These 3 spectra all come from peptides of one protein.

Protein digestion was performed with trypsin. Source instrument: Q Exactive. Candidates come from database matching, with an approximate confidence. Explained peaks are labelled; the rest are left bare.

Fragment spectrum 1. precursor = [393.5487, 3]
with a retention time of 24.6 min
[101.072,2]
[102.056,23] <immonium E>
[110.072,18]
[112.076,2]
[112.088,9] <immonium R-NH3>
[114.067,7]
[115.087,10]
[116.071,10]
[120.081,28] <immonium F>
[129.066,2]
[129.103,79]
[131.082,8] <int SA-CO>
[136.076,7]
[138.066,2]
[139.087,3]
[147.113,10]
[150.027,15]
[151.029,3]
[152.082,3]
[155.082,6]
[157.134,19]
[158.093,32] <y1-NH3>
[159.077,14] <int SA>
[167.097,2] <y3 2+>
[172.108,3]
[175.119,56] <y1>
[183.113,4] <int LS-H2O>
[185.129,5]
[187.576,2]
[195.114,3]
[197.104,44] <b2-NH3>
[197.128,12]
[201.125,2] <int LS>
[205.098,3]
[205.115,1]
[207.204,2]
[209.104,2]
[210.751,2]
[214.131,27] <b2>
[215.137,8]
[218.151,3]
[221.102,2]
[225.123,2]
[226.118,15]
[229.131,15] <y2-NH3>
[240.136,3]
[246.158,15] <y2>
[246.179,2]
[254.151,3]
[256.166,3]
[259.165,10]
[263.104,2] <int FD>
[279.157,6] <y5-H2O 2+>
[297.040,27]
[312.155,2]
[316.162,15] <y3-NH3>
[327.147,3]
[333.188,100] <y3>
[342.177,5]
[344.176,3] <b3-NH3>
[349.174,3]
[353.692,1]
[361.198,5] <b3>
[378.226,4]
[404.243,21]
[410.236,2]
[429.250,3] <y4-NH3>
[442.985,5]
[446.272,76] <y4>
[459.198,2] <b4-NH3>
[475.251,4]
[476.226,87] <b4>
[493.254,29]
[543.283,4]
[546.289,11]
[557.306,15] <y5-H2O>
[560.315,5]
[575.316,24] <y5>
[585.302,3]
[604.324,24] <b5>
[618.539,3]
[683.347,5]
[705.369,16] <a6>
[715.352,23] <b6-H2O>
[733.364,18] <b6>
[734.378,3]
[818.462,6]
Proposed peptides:
  GRFDKELSAR | 0.99
Further peaks fit a co-eluting peptide: LAALEHAEQAK, 3+, precursor 394.22. Ions: 147.113 y1; 185.129 b2; 218.151 y2; 256.166 b3; 475.251 y4; 546.289 y5; 683.347 y6

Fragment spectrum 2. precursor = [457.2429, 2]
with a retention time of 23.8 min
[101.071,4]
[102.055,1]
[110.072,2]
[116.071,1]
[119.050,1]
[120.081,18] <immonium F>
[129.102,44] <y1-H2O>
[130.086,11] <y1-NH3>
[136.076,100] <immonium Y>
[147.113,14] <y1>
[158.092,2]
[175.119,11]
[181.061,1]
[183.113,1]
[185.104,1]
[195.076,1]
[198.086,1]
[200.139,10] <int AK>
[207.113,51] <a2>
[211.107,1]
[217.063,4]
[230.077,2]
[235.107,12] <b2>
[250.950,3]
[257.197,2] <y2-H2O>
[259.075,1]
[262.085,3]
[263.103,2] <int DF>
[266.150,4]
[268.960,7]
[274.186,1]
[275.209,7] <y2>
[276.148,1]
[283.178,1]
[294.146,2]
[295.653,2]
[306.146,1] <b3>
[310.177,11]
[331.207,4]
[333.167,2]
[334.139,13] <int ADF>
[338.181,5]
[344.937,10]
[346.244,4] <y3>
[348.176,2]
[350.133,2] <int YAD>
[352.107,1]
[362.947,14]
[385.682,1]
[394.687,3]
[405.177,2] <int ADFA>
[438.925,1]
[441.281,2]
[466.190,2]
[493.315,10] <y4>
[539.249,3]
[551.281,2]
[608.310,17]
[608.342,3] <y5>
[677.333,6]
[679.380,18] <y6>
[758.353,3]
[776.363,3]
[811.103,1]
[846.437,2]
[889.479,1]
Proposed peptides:
  AYADFAKK | 0.99

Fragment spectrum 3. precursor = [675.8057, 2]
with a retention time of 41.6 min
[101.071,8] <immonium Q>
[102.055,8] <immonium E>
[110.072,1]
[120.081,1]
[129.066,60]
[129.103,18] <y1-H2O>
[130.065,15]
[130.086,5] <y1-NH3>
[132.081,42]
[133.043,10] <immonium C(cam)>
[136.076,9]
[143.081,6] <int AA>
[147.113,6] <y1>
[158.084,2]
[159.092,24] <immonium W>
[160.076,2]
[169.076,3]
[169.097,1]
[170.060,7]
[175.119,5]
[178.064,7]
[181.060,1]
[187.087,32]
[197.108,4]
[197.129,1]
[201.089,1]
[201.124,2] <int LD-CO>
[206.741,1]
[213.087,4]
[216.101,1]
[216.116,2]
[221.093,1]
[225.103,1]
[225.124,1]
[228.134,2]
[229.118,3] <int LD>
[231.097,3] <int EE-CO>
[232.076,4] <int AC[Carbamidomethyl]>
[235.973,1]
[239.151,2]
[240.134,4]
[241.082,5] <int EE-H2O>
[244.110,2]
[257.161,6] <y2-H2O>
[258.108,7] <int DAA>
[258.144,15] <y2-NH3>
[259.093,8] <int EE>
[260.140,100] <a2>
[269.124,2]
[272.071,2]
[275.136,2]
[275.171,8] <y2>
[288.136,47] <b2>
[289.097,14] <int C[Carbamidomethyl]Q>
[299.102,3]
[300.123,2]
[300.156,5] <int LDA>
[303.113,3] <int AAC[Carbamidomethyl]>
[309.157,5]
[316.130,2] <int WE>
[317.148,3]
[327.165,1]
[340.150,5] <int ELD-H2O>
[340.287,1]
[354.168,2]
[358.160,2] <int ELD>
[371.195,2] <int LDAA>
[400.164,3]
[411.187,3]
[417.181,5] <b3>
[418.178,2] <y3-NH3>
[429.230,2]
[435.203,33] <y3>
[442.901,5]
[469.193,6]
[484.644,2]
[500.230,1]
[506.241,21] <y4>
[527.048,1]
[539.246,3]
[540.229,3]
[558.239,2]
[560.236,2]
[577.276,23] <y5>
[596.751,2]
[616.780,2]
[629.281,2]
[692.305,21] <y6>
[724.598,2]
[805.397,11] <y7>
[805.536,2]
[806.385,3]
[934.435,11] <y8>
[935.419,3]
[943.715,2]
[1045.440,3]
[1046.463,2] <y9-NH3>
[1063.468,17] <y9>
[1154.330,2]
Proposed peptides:
  TWEELDAAC[Carbamidomethyl]QK | 0.99

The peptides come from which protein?
ABC transporter, solute-binding protein (FUT82_03720, A0A0B7H298, Treponema phagedenis).

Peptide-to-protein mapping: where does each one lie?
TWEELDAACQK (171-181), AYADFAKK (234-241), GRFDKELSAR (336-345).

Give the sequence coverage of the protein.
Residue count: 29 covered of 418 total (7%).